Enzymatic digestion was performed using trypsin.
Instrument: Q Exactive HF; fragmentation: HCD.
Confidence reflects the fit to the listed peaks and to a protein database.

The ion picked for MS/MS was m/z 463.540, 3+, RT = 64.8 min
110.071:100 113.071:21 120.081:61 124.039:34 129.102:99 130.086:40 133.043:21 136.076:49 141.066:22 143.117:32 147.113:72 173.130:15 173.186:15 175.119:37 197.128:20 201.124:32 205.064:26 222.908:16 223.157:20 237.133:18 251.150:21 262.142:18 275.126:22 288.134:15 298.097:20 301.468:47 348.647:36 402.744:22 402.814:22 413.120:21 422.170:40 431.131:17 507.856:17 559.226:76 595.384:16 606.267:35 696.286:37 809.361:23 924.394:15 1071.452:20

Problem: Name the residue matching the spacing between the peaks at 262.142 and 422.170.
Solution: The match is cysteine (C) with carbamidomethylation: gap 160.028, residue mass 160.031.

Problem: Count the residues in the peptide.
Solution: Peptide length = 11 residues.

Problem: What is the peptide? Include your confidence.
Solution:
1. LGM[Oxidation]FDLHHC[Carbamidomethyl]DK	99%

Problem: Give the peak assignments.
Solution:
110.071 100 imm. H
113.071 21 unassigned
120.081 61 imm. F
124.039 34 unassigned
129.102 99 y1-H2O
130.086 40 y1-NH3
133.043 21 imm. C(cam)
136.076 49 unassigned
141.066 22 unassigned
143.117 32 a2
147.113 72 y1
173.130 15 unassigned
173.186 15 unassigned
175.119 37 unassigned
197.128 20 unassigned
201.124 32 unassigned
205.064 26 int(GM[Oxidation])
222.908 16 unassigned
223.157 20 int(LH-CO)
237.133 18 unassigned
251.150 21 int(LH)
262.142 18 y2
275.126 22 int(HH)
288.134 15 unassigned
298.097 20 int(HC[Carbamidomethyl])
301.468 47 unassigned
348.647 36 y5²⁺
402.744 22 unassigned
402.814 22 unassigned
413.120 21 int(HC[Carbamidomethyl]D)
422.170 40 y3
431.131 17 unassigned
507.856 17 unassigned
559.226 76 y4
595.384 16 unassigned
606.267 35 unassigned
696.286 37 y5
809.361 23 y6
924.394 15 y7
1071.452 20 y8